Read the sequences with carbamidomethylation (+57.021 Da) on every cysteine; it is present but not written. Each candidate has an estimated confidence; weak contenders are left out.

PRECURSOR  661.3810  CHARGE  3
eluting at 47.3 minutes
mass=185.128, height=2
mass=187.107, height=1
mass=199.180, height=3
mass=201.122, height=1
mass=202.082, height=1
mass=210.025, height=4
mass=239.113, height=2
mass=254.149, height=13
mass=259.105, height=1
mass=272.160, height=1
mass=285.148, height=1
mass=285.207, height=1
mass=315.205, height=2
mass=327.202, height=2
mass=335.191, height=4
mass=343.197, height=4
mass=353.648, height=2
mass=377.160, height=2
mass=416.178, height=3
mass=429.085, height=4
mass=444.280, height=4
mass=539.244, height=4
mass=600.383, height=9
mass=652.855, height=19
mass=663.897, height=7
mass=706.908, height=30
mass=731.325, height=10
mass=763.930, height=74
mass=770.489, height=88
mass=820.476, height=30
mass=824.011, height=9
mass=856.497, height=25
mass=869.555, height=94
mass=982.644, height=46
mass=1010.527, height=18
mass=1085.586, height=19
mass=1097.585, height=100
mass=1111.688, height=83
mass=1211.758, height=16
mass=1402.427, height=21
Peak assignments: 444.280 y4, 600.383 y5, 770.489 y7, 869.555 y8, 982.644 y9, 1111.688 y10, 706.908 y13++, 763.930 y14++, 820.476 y15++, 272.160 b3, 343.197 b4, 254.149 b3-H2O, 315.205 a4, 185.128 int(LA), 201.122 int(TV), 202.082 int(NS), 416.178 int(NSDV)
Rank 1: GTLAINSDVEIVGIRPTVK
Match confidence: 0.99
PTMs: none | Calculated mass: 1981.1208 Da | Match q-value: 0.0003 | Source protein: Elongation factor Tu (tufA, A0AAI9ELB9) | Location: 238-256 | Residues the ladder does not order: G1-L3, S7-V9, G13-I14, P16-K19

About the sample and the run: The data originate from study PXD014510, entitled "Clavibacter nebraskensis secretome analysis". Organism of origin: Clavibacter nebraskensis NCPPB 2581. Conditions of this sample: material: bacterial secretome; strain: DOAB232 (weakly aggressive); medium: tomato xylem sap (non-host). Digestion was done with trypsin. MS instrument: Q Exactive.